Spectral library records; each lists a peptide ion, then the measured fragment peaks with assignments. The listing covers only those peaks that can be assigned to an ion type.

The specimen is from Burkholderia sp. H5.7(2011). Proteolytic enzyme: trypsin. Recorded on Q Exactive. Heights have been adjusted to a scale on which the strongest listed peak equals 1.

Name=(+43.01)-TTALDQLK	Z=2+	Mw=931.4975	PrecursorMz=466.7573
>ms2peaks
86.0971 [1.00][immonium L/I]  74.0608 [0.81][immonium T]  687.4042 [0.55][y6+]
616.3676 [0.53][y5+]  503.2821 [0.36][y4+]  228.0979 [0.32][b2-H2O+]
147.1130 [0.28][y1+]  130.0865 [0.28][y1-NH3+]  788.4502 [0.27][y7+]
129.1025 [0.27][y1-H2O+]  84.0451 [0.21][immonium Q-NH3]  84.0814 [0.19][immonium K-NH3]
145.0610 [0.19][b1+]  357.1751 [0.18][internal LDQ]  260.1971 [0.14][y2+]
299.1350 [0.14][b3-H2O+]  244.0930 [0.14][internal DQ]  388.2567 [0.14][y3+]
101.0714 [0.13][immonium Q]  371.2291 [0.12][y3-NH3+]  370.2451 [0.09][y3-H2O+]
$$$$
How sure: strong, 85%

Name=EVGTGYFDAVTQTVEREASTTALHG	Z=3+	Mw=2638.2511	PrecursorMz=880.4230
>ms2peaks
213.0971 [1.00][y2+]  1016.9989 [0.83][y19++]  201.1221 [0.82][a2+]
1206.0725 [0.58][y23++]  943.4578 [0.58][y18++]  1127.0394 [0.56][y21++]
885.9501 [0.46][y17++]  800.9003 [0.45][y15++]  1098.5249 [0.34][y20++]
426.1961 [0.28][b5-H2O+]  850.4372 [0.23][y16++]  211.1067 [0.15][b2-H2O+]
589.2573 [0.14][b6-H2O+]  229.1176 [0.14][b2+]  326.1809 [0.13][y3+]
369.1755 [0.13][b4-H2O+]  286.1386 [0.12][b3+]  1177.5731 [0.12][y22++]
1090.0273 [0.11][y20-NH3++]  397.2186 [0.09][y4+]  686.3419 [0.08][y7+]
$$$$
How sure: very strong, 99%